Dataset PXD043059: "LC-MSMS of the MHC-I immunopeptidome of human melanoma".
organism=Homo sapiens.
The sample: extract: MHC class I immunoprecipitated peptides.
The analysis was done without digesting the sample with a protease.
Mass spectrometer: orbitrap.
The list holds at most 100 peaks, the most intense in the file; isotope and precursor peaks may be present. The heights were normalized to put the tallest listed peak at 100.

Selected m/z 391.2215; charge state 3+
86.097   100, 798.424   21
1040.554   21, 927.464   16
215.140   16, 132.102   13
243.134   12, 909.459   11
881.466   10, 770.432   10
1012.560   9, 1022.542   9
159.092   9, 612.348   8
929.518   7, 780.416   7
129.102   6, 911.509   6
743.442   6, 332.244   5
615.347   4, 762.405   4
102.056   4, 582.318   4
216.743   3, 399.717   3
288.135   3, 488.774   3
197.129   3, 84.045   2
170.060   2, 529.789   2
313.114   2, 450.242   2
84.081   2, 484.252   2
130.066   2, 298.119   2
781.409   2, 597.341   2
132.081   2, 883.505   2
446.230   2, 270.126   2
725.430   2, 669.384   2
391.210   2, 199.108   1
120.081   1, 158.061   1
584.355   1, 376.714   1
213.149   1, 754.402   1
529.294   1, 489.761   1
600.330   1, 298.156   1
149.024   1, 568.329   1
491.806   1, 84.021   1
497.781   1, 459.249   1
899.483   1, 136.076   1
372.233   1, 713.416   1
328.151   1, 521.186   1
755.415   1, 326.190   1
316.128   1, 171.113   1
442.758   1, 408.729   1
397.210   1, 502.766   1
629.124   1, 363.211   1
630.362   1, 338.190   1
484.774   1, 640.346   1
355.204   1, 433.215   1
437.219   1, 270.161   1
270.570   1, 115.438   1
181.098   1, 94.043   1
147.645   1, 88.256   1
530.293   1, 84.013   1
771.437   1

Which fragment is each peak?
y(1) +I = 132.102, y(4) +PTE = 459.249, y(5) +R = 615.347, y(6) +K = 743.442, y(7) +W = 929.518, y(8)²⁺ +E = 529.789, b(2) +IE = 243.134, b(5) +WKR = 713.416, b(7) +PT = 911.509, b(8) +E = 1040.554, y(5)-H2O = 597.341, y(6)-H2O = 725.430, b(8)-H2O = 1022.542, a(2) = 215.140, a(8) = 1012.560, internal PT-CO = 171.113, internal PT-H2O = 181.098, internal PT = 199.108, internal EW-CO = 288.135, internal EW-H2O = 298.119, internal EW = 316.128, internal PTE = 328.151, internal RPTE = 484.252, internal EWKR = 600.330, imm E-H2O = 84.045, imm K-NH3 = 84.081, imm L/I = 86.097, imm E = 102.056, imm W = 159.092, y(8)²⁺ 13C = 530.293

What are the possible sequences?
IEWKRPTEI (99%)

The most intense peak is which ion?
m/z: 86.097 | Ion: imm L/I | Description: the immonium ion of leucine or isoleucine

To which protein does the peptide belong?
Calpain-2 catalytic subunit (CAPN2, P17655), residues 73 to 81.

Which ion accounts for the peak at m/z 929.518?
What appears at m/z 929.518 is y(7), namely the last 7 residues (WKRPTEI), charge 1+.